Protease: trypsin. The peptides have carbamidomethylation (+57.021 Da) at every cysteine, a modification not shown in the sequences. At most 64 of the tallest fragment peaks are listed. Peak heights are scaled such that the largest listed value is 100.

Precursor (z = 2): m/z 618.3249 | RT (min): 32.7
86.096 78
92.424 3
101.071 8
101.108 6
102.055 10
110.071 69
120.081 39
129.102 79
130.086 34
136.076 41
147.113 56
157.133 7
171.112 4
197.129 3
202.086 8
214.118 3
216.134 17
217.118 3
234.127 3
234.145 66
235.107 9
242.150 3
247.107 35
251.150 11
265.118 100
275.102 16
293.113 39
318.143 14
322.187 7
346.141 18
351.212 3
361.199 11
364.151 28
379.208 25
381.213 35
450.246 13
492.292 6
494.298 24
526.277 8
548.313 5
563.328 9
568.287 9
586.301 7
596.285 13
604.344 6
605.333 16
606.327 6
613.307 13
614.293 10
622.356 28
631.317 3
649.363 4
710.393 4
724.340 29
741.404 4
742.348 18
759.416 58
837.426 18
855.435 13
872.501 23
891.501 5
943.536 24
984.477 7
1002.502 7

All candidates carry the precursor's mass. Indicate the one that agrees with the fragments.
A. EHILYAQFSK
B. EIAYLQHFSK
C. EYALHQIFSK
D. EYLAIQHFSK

EYALHQIFSK (C). b and y ions with a match: 5 for A, 6 for B, 14 for C and 8 for D.

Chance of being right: 0.99
Matched peaks: 265.118 a2+ | 129.102 y1-H2O+ | 86.096 Imm-L/I | 110.071 Imm-H | 234.145 y2+ | 759.416 y6+ | 147.113 y1+ | 136.076 Imm-Y | 120.081 Imm-F | 293.113 b2+ | 381.213 y3+ | 130.086 y1-NH3+ | 724.340 b6-H2O+ | 364.151 b3+ | 622.356 y5+ | 379.208 internal LHQ | 943.536 y8+ | 494.298 y4+ | 872.501 y7+ | 837.426 b7-H2O+ | 742.348 b6+ | 346.141 b3-H2O+ | 216.134 y2-H2O+ | 605.333 y5-NH3+ | 275.102 b2-H2O+ | 596.285 b5-H2O+ | 855.435 b7+ | 450.246 internal ALHQ | 251.150 internal LH | 614.293 b5+ | 102.055 a1+ | 235.107 internal YA | 101.071 Imm-Q | 526.277 internal HQIF | 586.301 a5+ | 322.187 internal ALH | 1002.502 b8+ | 101.108 Imm-K | 492.292 internal LHQI | 604.344 y5-H2O+ | 741.404 y6-H2O+ | 242.150 internal QI | 217.118 y2-NH3+